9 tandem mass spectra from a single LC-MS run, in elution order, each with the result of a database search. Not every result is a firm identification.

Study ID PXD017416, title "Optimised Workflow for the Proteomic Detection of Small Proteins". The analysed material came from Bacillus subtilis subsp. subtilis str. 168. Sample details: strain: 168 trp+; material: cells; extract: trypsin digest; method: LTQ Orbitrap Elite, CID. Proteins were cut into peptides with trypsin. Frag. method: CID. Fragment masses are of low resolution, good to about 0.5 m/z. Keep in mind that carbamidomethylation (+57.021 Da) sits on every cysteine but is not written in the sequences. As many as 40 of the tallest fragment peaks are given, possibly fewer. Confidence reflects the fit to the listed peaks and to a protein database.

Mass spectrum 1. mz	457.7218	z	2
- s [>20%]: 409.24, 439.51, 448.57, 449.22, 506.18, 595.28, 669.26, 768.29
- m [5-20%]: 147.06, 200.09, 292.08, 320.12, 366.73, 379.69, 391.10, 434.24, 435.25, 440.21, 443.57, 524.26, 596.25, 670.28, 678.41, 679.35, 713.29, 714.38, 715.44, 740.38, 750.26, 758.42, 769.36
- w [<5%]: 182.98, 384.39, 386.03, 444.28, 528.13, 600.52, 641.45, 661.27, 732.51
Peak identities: 147.06 -> y1 +K, 595.28 -> y5, 758.42 -> y6 +Y, 379.69 -> y6++, 320.12 -> b2 +RY, 768.29 -> b6, 200.09 -> y2-H2O, 679.35 -> b5-H2O, 750.26 -> b6-H2O, 292.08 -> a2, 740.38 -> y6-H2O or a6, 448.57 -> prec-H2O++, 596.25 -> y5 13C, 769.36 -> b6 13C
Suggested sequence: RYFDDAK (tentative, 55%)

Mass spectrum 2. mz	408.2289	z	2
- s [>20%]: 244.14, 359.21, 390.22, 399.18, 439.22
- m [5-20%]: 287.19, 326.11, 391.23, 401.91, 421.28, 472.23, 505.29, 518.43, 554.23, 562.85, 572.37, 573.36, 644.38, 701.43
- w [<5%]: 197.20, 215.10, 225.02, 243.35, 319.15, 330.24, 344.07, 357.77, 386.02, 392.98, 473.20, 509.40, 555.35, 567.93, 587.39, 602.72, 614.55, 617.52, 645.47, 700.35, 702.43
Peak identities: 244.14 -> y2 +PK, 359.21 -> y3 +D, 472.23 -> y4 +L, 287.19 -> y5++ +T, 243.35 -> b2 +EL, 572.37 -> b5 +TLD, 225.02 -> b2-H2O, 326.11 -> b3-H2O, 439.22 -> b4-H2O, 554.23 -> b5-H2O, 215.10 -> a2, 399.18 -> prec-H2O++, 473.20 -> y4 13C
Suggested sequence: ELTLDPK (fair, 75%)

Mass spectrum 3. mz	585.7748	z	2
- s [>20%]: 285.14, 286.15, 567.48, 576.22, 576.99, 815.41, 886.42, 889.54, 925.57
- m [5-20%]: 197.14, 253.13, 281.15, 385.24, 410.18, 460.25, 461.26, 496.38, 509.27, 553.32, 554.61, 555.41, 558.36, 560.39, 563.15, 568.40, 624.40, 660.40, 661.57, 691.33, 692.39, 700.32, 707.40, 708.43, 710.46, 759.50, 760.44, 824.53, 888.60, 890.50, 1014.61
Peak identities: 496.38 -> y4, 710.46 -> y6 +DV, 925.57 -> y8 +SK, 461.26 -> b4, 576.22 -> b5 +D, 692.39 -> y6-H2O, 558.36 -> b5-H2O, 576.99 -> prec-H2O++
Suggested sequence: MNSKDVFSDK (tentative, 45%)

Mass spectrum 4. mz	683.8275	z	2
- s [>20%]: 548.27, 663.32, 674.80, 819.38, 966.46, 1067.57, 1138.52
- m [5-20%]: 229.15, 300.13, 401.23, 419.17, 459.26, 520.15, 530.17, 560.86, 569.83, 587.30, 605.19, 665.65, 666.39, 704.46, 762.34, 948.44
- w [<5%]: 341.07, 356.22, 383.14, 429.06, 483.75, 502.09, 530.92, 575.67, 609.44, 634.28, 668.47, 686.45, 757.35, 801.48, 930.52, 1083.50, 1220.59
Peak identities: none
Suggested sequence: no peptide assigned

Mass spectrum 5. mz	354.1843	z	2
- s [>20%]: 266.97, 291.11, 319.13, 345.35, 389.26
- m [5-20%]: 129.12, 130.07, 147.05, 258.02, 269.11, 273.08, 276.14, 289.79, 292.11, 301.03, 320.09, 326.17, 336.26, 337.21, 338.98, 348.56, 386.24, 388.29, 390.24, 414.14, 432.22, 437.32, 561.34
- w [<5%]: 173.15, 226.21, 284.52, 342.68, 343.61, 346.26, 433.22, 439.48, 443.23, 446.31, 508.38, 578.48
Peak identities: none
Suggested sequence: none found

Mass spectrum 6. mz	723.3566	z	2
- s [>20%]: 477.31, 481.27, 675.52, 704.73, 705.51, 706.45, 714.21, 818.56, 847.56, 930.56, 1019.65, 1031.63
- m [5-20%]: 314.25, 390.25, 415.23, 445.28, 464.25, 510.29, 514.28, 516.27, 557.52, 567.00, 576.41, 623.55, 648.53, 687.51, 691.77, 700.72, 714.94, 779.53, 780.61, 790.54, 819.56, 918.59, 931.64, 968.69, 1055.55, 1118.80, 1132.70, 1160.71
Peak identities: none
Suggested sequence: not identified

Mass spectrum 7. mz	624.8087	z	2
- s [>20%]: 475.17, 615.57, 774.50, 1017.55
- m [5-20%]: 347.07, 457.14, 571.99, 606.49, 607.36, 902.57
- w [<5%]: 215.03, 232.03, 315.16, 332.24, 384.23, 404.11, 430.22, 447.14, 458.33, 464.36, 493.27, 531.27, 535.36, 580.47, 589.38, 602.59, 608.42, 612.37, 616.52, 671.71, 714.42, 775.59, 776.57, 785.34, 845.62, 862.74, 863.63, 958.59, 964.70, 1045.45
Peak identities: none
Suggested sequence: unknown

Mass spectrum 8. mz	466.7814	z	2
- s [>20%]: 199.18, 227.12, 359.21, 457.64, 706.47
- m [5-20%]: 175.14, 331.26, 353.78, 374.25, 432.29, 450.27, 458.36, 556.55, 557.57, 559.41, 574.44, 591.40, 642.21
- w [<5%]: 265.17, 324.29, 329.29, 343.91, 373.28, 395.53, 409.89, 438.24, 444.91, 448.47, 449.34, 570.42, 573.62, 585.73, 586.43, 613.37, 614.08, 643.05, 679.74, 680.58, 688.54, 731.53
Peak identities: 175.14 -> y1 +R, 359.21 -> y3 +PS, 458.36 -> y4 +V, 559.41 -> y5 +T, 706.47 -> y6 +F, 353.78 -> y6++, 227.12 -> b2 +LI, 374.25 -> b3 +F, 574.44 -> b5 +TV, 199.18 -> a2, 457.64 -> prec-H2O++
Suggested sequence: LIFTVPSR (good, 95%)
Modifications: none
Chemical formula: C44H73N11O11
Protein's organism: Bacillus subtilis
Order not shown by the fragments: P6-S7

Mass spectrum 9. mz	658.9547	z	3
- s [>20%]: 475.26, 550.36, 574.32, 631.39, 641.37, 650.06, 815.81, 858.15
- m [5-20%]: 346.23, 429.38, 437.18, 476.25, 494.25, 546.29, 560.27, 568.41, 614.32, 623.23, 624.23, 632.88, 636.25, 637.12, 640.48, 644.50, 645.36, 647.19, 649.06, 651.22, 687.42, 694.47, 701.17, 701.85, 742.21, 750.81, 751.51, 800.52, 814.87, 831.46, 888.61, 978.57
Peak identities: none
Suggested sequence: unidentified